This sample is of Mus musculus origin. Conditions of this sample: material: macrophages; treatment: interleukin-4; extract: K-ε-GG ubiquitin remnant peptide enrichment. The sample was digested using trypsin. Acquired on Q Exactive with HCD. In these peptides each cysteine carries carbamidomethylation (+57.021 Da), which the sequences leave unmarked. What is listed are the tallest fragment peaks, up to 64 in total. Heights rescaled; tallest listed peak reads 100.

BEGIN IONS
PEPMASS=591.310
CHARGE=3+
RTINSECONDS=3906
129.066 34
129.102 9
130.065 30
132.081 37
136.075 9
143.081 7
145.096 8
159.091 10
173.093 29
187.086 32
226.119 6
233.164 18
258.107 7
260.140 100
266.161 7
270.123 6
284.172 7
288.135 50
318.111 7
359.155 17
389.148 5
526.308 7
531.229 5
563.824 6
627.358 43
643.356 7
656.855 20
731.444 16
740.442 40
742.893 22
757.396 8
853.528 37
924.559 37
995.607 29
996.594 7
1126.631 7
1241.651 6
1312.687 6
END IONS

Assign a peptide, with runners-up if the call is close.
TWTAADMAALITK(+114.04)HK - very high, 99%

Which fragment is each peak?
284.172 [y2+], 526.308 [y3+], 627.358 [y4+], 740.442 [y5+], 853.528 [y6+], 924.559 [y7+], 995.607 [y8+], 1126.631 [y9+], 563.824 [y9++], 1241.651 [y10+], 1312.687 [y11+], 656.855 [y11++], 742.893 [y13++], 288.135 [b2+], 129.102 [y1-H2O+], 266.161 [y2-H2O+], 270.123 [b2-H2O+], 260.140 [a2+], 143.081 [int AA], 145.096 [int TA-CO], 173.093 [int TA], 258.107 [int AAD], 318.111 [int ADM], 359.155 [int TAAD], 389.148 [int AADM], 159.091 [Imm-W]

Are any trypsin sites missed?
No.

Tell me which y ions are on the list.
y2, y3, y4, y5, y6, y7, y8, y9, y10, y11 and y13.

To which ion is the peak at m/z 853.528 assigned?
The annotation at m/z 853.528 is y6+, which stands for the last 6 residues (LITKHK), charge 1+.

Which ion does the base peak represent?
Identity of m/z 260.140: a2+ - the first 2 residues (TW), charge 1+, minus CO.